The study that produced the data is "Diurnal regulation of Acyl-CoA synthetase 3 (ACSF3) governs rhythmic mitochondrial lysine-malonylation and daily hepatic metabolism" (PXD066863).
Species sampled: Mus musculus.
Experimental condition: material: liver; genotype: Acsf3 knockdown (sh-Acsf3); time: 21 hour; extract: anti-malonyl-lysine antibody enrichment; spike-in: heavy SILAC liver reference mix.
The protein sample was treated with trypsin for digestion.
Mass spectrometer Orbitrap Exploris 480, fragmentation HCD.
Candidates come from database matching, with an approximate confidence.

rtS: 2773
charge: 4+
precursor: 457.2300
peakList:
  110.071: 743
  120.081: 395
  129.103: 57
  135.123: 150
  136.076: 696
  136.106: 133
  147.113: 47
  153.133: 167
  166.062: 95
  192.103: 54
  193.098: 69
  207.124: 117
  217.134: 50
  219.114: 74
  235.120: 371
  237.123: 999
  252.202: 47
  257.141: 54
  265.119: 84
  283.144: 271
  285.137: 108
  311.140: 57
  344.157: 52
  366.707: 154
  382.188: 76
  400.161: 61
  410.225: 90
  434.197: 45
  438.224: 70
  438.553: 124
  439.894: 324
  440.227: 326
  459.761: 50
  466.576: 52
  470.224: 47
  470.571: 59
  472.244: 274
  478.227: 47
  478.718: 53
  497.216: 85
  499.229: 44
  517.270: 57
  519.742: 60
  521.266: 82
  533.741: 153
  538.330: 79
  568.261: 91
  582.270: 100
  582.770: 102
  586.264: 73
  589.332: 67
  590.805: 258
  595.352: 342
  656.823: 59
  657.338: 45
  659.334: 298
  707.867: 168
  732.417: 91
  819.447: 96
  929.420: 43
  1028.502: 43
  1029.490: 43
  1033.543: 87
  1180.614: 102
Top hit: TYFPHFDVSHGSAQVK[+6.0201]
Probability correct: 99%
Modifications: a heavy SILAC label on K16 | Precursor error: +1.0 ppm | Intensity explained: 81% | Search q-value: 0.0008 | Observed mass: 1824.891 Da | Residues the ladder does not order: T1-Y2, S12-Q14
What each peak is:
* 110.071 = imm(H)
* 120.081 = imm(F)
* 135.123 = y1-H2O
* 136.076 = imm(Y)
* 136.106 = y1-NH3
* 153.133 = y1
* 207.124 = internal-PH-CO
* 235.120 = internal-PH
* 237.123 = a2
* 252.202 = y2
* 257.141 = internal-HF-CO
* 265.119 = b2
* 283.144 = internal-YF-CO
* 285.137 = internal-HF
* 311.140 = internal-YF
* 344.157 = internal-GSAQ
* 366.707 = y7^2+
* 382.188 = internal-FPH
* 400.161 = internal-HFD
* 410.225 = y8^2+
* 439.894 = y12^3+
* 440.227 = y12^3+ iso1
* 459.761 = y9^2+
* 472.244 = y13^3+
* 497.216 = internal-PHFD
* 499.229 = internal-HFDV
* 517.270 = y10^2+
* 521.266 = y14^3+
* 538.330 = y5
* 590.805 = y11^2+
* 595.352 = y6
* 659.334 = y12^2+
* 707.867 = y13^2+
* 732.417 = y7
* 819.447 = y8
* 1033.543 = y10
* 1180.614 = y11